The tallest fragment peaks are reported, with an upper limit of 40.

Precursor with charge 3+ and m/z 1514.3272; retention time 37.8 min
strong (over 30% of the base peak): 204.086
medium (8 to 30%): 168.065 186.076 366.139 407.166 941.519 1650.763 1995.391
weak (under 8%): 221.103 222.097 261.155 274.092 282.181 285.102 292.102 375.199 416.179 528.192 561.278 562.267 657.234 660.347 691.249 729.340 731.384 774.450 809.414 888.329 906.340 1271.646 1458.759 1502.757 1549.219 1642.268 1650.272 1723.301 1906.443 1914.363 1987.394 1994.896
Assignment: M(+15.99)HYDQSQPPYYNVTAMNVPIAVWNGGK, glycosylated (about 1445 Da of glycan, composition uncertain)
Probability: 0.90
Other contenders: none close
Peak labels: {"204.086": "HexNAc oxonium", "186.076": "HexNAc-H2O oxonium", "366.139": "HexHexNAc oxonium", "168.065": "HexNAc-2H2O oxonium", "1650.763": "Y1^2 isotope", "941.519": "y9", "1650.272": "Y1^2", "906.340": "b7", "561.278": "y5", "528.192": "Hex2HexNAc oxonium", "375.199": "y4", "261.155": "y3", "731.384": "y7", "888.329": "b7-H2O", "1723.301": "Y1+Fuc^2", "285.102": "b2", "282.181": "internal-PIA", "221.103": "b2-CH4SO", "660.347": "y6", "691.249": "b5"}

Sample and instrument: Proteins were digested with trypsin. Precursors were fragmented using HCD.